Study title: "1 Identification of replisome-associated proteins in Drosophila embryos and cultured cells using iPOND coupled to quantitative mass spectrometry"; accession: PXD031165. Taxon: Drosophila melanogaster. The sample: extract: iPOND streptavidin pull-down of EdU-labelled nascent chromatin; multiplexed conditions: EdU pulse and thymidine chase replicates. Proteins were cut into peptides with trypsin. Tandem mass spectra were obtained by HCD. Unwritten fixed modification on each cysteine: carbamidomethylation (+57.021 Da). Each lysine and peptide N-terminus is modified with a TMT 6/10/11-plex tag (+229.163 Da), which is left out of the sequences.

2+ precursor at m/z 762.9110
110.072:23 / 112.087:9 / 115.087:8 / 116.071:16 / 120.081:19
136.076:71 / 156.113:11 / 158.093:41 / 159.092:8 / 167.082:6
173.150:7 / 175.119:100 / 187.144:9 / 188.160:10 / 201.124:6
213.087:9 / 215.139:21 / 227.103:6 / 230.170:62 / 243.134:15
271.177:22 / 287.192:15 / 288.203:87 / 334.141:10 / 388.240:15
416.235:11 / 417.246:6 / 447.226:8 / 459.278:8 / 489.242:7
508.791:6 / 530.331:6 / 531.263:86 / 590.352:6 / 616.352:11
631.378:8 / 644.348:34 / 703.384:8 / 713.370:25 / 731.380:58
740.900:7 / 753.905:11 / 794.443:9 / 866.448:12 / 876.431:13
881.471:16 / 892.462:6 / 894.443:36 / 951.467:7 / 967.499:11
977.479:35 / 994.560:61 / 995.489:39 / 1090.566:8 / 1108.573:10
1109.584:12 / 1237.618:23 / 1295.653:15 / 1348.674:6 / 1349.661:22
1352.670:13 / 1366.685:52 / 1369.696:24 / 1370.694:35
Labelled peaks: y1 +R = 175.119, y2 +L = 288.203, y3 +E = 417.246, y4 +L = 530.331, y5 +T = 631.378, y6 +Y = 794.443, y7 +S = 881.471, y8 +L = 994.560, y9 +D = 1109.584, b1 +G = 287.192, b2 +E = 416.235, b3 +D = 531.263, b4 +L = 644.348, b5 +S = 731.380, b6 +Y = 894.443, b7 +T = 995.489, b8 +L = 1108.573, b9 +E = 1237.618, y1-NH3 = 158.093, y2-NH3 = 271.177, b5-H2O = 713.370, b6-H2O = 876.431, b7-H2O = 977.479, b8-H2O = 1090.566, a2 = 388.240, a4 = 616.352, a5 = 703.384, a6 = 866.448, a7 = 967.499, parent-H2O++ = 753.905, int TL-CO = 187.144, int LS = 201.124, int TL = 215.139, int LE = 243.134, R-NH3 immonium = 112.087, Y immonium = 136.076, tag ion = 230.170
Ranking:
* GEDLSYTLELR - 99%
Molecular formula: C64[13C]4H110N15[15N]O23; Error: +2.6 ppm; Matched intensity: 74%; Bond coverage: 10 of 10; Precursor neutral mass: 1523.807 Da